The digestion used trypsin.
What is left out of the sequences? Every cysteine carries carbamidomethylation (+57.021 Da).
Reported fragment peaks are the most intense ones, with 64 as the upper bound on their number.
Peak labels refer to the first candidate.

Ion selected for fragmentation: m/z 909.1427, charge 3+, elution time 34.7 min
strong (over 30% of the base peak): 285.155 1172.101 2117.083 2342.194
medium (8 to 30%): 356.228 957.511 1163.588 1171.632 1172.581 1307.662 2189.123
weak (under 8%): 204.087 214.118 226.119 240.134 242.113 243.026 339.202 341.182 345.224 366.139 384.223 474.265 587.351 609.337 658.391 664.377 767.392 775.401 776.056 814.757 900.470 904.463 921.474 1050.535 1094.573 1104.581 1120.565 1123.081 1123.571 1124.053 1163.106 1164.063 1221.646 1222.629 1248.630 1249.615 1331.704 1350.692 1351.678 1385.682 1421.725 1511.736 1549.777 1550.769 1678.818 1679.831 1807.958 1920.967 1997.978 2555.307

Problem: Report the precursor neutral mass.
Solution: The calculation (m/z − 1.00728) × 3 returns 2724.406 Da.

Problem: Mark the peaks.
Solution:
ion	m/z
y3	345.224
y4	474.265
y5	587.351
y6	658.391
y9	957.511
y10	1094.573
y11	1222.629
y12	1350.692
y13	1421.725
y14	1549.777
y14^2+	775.401
y15	1678.818
y17	1920.967
y19	2117.083
y21^2+	1123.081
y22	2342.194
y24	2555.307
b3	285.155
b4	384.223
b7	609.337
y19-17^2+	1050.535
b18-18^2+	904.463
a4	356.228
int. VN	214.118
int. PGA	226.119
y14 iso1	1550.769
y15 iso1	1679.831

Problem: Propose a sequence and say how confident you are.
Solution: AVNVPGAPVNKEQAQQHGNQALEGLR
Probability: 99%

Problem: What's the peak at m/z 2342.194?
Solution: Ion: y22. m/z: 2342.194. Corresponds to the last 22 residues (PGAPVNKEQAQQHGNQALEGLR), charge 1+.

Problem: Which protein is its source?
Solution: DNA ligase (SMACR_00082, A0A8S8ZKB7), residues 112 to 137.

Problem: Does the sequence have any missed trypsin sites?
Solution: It contains 1, located after K11.